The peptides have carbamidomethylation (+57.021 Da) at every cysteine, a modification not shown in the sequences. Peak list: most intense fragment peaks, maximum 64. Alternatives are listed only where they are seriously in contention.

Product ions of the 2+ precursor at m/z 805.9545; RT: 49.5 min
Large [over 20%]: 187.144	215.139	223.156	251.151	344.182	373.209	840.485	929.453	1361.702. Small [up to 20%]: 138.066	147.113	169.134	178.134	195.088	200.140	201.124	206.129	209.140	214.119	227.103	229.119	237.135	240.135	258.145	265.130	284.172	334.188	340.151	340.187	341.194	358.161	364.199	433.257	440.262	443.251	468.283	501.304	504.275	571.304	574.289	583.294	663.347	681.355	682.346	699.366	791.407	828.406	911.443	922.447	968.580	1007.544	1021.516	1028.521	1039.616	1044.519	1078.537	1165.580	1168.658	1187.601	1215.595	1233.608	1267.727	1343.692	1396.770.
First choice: TIEVEAKPLEKPEK
Reliability: high
Modifications: none
Molecular formula: C72H123N17O24
Error: +1.1 ppm
Source protein: OmpA family protein (HMPREF0397_0908, D5RCH3)
Precursor neutral mass: 1609.894 Da
Peaks accounted for: 147.113 -> y1+, 187.144 -> a2+, 215.139 -> b2+, 258.145 -> y2-H2O+, 340.151 -> int. EVE-H2O, 340.187 -> int. PLE, 344.182 -> b3+, 358.161 -> int. EVE, 373.209 -> y3+, 443.251 -> b4+, 468.283 -> int. KPLE, 501.304 -> y4+, 840.485 -> y7+, 968.580 -> y8+, 1039.616 -> y9+, 1168.658 -> y10+, 1267.727 -> y11+, 1396.770 -> y12+
Probably mixed in: HIPVHVTEQMVGHK/2 at m/z 806.43, with 251.151 -> b2+, 284.172 -> y2+, 341.194 -> y3+, 440.262 -> y4+, 571.304 -> y5+, 699.366 -> y6+, 828.406 -> y7+, 929.453 -> y8+, 1028.521 -> y9+, 1165.580 -> y10+, 1361.702 -> y12+

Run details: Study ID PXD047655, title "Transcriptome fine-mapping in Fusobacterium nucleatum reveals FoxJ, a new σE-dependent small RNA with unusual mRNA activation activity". The sample was sourced from Fusobacterium nucleatum subsp. nucleatum ATCC 23726. Sample details: strain: ATCC 23726; material: cells; genome: NZ_CP028109.1. Protease for the digest: trypsin. Run on Orbitrap Fusion, fragmented with HCD.